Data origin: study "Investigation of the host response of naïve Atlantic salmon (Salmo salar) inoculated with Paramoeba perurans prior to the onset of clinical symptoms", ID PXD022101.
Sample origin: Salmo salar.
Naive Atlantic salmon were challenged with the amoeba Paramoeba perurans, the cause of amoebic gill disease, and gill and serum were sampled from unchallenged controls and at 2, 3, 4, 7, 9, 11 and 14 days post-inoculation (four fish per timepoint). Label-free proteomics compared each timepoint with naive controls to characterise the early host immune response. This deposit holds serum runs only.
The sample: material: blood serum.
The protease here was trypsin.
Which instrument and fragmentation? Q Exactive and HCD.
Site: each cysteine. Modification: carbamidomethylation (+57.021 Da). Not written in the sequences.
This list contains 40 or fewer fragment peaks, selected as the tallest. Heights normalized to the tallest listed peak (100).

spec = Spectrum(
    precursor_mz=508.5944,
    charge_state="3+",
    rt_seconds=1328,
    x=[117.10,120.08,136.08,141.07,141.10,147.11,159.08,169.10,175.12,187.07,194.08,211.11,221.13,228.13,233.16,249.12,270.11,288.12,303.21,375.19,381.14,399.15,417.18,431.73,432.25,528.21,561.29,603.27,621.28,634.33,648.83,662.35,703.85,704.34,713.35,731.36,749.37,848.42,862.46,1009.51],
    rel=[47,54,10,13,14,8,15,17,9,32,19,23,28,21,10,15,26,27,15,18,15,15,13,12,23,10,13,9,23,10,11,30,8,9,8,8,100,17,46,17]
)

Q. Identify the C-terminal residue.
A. That is lysine (K).

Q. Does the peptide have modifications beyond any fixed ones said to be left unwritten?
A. No, none to report.

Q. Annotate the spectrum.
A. y1 = 147.11, y2 = 303.21, y3 = 432.25, y4 = 561.29, y5 = 662.35, y6 = 749.37, y6++ = 375.19, y7 = 862.46, y7++ = 431.73, y11++ = 648.83, b2 = 228.13, y6-H2O = 731.36, y12-H2O++ = 703.85, y12-NH3++ = 704.34, b2-NH3 = 211.11, int. GE-CO = 159.08, int. GE = 187.07, int. TF-CO = 221.13, int. TF = 249.12, int. GET-H2O = 270.11, int. GET = 288.12, F immonium = 120.08

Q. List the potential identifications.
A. VQGETFLSTEERK (99%)

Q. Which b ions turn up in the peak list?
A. b2.

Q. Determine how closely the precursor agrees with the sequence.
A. The computed m/z is 508.5949; the error is therefore -0.9 ppm.